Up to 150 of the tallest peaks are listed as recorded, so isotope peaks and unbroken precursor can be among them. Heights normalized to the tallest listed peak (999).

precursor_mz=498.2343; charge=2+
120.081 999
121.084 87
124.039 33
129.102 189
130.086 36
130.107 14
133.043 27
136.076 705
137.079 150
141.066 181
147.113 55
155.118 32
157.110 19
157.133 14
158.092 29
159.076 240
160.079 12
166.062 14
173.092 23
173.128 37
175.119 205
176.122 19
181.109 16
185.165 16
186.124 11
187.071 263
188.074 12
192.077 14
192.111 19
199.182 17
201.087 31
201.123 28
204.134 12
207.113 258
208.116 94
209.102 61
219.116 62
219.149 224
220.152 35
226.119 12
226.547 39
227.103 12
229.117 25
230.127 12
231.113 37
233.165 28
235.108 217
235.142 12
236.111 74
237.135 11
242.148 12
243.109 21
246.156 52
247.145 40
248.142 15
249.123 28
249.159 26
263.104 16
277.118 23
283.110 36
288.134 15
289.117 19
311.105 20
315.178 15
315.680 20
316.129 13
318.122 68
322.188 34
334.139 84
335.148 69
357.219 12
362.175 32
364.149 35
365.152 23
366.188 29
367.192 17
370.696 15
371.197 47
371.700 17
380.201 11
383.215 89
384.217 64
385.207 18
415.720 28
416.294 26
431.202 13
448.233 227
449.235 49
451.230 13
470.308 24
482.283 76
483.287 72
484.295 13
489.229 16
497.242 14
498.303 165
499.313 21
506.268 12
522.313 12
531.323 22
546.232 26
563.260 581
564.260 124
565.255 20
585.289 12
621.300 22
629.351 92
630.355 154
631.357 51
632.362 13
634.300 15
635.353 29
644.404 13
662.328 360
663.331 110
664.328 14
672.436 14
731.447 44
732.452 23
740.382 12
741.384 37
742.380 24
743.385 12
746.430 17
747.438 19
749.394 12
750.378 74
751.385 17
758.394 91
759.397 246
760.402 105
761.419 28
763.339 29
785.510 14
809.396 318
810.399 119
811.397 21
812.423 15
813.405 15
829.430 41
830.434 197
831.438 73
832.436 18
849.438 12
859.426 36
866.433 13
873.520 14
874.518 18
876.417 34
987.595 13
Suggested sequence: GEFVDLC(+57.02)R - high, 99%
Modifications: carbamidomethylation on C7
Calculated monoisotopic mass: 994.4542 Da
Intensity explained: 45%
Species: Fervidobacterium pennivorans
Explained peaks:
120.081	F immonium
563.260	y4
662.328	y5
809.396	y6
187.071	b2
159.076	a2
448.233	y3
219.149	FV-CO internal
175.119	y1
564.260	y4 13C
810.399	y6 13C
663.331	y5 13C
121.084	F immonium 13C
334.139	b3
335.148	y2
318.122	y2-NH3
449.235	y3 13C
247.145	FV internal
220.152	FV-CO internal 13C
158.092	y1-NH3
201.123	DL-CO internal
249.123	EF-CO internal
133.043	C(cam) immonium
546.232	y4-NH3
229.117	DL internal
277.118	EF internal
811.397	y6 13C2
176.122	y1 13C
157.110	y1-H2O
489.229	precursor-H2O++
316.129	b3-H2O
431.202	y3-NH3
160.079	a2 13C
188.074	b2 13C

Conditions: The sample is from Fervidobacterium pennivorans DSM 9078. Experimental condition: strain: DSM 9078; genome: CP003260. Digested with trypsin. Run on Orbitrap Exploris 480.